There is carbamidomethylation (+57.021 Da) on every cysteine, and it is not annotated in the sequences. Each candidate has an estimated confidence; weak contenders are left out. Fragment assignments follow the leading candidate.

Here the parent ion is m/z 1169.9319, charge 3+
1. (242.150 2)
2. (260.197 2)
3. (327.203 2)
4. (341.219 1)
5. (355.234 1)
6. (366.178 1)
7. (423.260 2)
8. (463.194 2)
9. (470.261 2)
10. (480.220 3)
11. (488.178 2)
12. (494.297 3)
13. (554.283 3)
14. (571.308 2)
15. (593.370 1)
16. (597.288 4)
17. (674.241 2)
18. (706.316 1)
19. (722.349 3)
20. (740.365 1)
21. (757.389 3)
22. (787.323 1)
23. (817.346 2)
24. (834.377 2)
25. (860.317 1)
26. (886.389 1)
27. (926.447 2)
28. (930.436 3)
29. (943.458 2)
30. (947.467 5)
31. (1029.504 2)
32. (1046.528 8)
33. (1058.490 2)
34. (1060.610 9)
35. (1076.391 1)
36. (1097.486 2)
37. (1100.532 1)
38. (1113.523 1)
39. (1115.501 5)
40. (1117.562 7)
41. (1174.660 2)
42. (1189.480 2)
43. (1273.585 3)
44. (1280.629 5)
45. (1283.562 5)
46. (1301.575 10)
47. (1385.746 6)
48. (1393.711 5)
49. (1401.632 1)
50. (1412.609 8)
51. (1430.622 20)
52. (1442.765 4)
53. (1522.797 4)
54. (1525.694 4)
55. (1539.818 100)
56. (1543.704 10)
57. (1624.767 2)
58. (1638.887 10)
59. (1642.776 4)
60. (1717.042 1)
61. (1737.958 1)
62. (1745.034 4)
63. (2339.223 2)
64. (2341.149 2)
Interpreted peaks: 1539.818 y14, 1430.622 b12, 1301.575 b11, 1638.887 y15, 1543.704 b13, 1060.610 y9, 1412.609 b12-H2O, 1385.746 y12, 1283.562 b11-H2O, 1115.501 b10, 1525.694 b13-H2O, 1442.765 y13, 1642.776 b14, 1522.797 y14-NH3, 757.389 b6, 494.297 y4, 1273.585 a11, 480.220 internal-PGPNN, 554.283 b5-NH3, 327.203 internal-VQV, 943.458 b8, 470.261 b4, 423.260 y3, 571.308 b5, 260.197 y2, 242.150 b2, 1624.767 b14-H2O, 488.178 internal-WGED, 1097.486 b10-H2O, 366.178 internal-PGPN, 341.219 internal-LVQ, 740.365 b6-NH3, 1737.958 y16, 355.234 b3, 593.370 y5
Top candidate: QILDTWGEDGWELVQVVPGPNNPEQLVAYLK [almost certain]
Modifications: none | Molecular formula: C161H243N39O49 | Mass error: +0.5 ppm | Backbone bonds with an ion: 21 of 30 | Protein: DUF4177 domain-containing protein (SRIMR7_17830, A0ABY3Z1M3) | Position in protein: 18-48 | Protein's organism: Streptomyces rimosus | Observed mass: 3506.774 Da

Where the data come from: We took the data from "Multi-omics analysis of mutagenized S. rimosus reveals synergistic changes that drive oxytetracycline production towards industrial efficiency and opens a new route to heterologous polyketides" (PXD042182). Species: Streptomyces rimosus subsp. rimosus. Recorded for this sample: material: cells. Peptides were produced with trypsin as the protease. Measured on Q Exactive HF. Processing: isotope clusters collapsed and converted to charge 1; other peaks left as measured.